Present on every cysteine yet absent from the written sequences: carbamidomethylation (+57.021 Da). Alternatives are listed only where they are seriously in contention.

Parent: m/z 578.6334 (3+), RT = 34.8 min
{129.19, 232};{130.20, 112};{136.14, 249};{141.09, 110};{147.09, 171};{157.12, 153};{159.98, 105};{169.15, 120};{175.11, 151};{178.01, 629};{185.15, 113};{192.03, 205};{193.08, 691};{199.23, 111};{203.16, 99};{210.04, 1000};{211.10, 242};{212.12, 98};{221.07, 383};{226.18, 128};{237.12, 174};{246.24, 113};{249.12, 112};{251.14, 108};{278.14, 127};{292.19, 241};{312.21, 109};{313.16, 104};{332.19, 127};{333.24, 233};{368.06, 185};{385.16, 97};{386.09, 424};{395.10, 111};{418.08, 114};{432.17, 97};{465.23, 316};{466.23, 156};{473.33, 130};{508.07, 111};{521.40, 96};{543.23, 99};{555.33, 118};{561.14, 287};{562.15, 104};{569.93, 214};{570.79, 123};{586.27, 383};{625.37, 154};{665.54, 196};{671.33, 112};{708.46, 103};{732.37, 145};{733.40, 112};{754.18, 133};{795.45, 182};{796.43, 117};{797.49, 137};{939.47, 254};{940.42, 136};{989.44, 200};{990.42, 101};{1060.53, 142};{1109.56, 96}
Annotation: y1 +K = 147.09 | y11 = 1109.56 | y11++ = 555.33 | y13++ +GY = 665.54 | b2 +GY = 221.07 | b3 +A = 292.19 | b6 +IGY = 625.37 | a2 = 193.08 | b2-H2O or b4++ = 203.16 | y7 or b8 = 795.45 | y9 or b10 = 939.47 | immonium Y = 136.14
Candidates:
1. GYAIGYGIGSPHAQ[+0.9840]TIK - more likely than not
Observed mass: 1732.878 Da

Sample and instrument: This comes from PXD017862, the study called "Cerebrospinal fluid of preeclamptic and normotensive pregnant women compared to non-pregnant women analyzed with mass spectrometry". The sample originates from Homo sapiens. Experimental condition: material: cerebrospinal fluid. Digestion of the proteins employed trypsin. Instrument: Orbitrap Fusion Lumos; fragmentation: HCD. MS2 resolution: low (0.5 m/z tolerance).